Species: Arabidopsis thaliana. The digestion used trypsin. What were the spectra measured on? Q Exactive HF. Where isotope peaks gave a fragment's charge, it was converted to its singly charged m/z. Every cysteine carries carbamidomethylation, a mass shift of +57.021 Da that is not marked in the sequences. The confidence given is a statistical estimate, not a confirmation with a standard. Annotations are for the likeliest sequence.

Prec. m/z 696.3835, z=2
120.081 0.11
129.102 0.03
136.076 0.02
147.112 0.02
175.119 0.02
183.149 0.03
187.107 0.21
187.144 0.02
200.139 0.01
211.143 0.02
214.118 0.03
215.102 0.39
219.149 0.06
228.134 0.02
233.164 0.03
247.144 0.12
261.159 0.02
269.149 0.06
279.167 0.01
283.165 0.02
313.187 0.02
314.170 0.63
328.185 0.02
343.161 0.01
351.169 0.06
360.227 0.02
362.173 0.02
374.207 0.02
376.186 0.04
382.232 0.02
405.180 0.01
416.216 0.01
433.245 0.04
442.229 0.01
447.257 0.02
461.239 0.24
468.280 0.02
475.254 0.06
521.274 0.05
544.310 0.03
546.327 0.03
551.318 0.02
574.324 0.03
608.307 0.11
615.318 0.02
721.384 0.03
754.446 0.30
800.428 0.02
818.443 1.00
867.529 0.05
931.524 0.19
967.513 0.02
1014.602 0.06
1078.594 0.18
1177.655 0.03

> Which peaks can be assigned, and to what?
147.11 (y1), 351.17 (y3), 521.27 (y5), 608.31 (y6), 721.38 (y7), 818.44 (y8), 931.52 (y9), 1078.59 (y10), 1177.66 (y11), 215.10 (b2), 314.17 (b3), 461.24 (b4), 574.32 (b5), 129.10 (y1-H2O), 544.31 (y6-CH4SO), 754.45 (y8-CH4SO), 800.43 (y8-H2O), 867.53 (y9-CH4SO), 1014.60 (y10-CH4SO), 187.11 (a2), 433.25 (a4), 546.33 (a5), 183.15 (int. LP-CO), 211.14 (int. LP), 219.15 (int. VF-CO), 233.16 (int. FL-CO), 247.14 (int. VF), 261.16 (int. FL), 360.23 (int. VFL), 405.18 (int. SGLM(+15.99)), 468.28 (int. PISGL), 615.32 (int. PISGLM(+15.99)), 120.08 (imm(F))

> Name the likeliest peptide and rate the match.
* DVVFLPISGLM(+15.99)GK [99%]